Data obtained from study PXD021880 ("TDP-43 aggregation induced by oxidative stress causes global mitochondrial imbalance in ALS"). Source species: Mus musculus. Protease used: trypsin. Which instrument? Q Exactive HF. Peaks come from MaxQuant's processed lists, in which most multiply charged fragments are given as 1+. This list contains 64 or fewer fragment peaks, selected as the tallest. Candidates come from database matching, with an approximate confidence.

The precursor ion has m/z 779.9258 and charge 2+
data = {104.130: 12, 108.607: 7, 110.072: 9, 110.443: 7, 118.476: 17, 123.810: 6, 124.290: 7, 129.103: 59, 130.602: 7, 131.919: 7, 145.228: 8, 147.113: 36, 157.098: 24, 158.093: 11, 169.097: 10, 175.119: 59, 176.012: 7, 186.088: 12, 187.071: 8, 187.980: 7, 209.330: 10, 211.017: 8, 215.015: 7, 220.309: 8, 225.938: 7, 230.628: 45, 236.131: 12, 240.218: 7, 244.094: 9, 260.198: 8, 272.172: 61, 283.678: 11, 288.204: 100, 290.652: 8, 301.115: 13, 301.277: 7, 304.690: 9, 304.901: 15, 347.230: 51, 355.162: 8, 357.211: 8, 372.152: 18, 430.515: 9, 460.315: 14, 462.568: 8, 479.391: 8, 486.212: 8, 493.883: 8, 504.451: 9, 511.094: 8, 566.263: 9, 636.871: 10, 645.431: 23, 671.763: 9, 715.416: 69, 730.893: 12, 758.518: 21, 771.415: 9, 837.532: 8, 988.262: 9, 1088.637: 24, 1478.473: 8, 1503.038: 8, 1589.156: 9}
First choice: VGENADSQIK[Carbamidomethyl]LSIK
Confidence in the match: 90%
Alternatives: none in contention
PTMs: carbamidomethylation on K10
Calculated monoisotopic mass: 1557.8362 Da
Intensity explained: 29%
Bonds covered: 8 of 13
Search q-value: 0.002
Order not shown by the fragments: V1-G2, E3-A5, D6-Q8
Peak identities:
ion	m/z
a2	129.10
y1	147.11
b2	157.10
y2	260.20
internal GEN	301.12
y3	347.23
internal GENA	372.15
y4	460.32
y5	645.43
y6	758.52
precursor-NH3^2+	771.42
y9	1088.64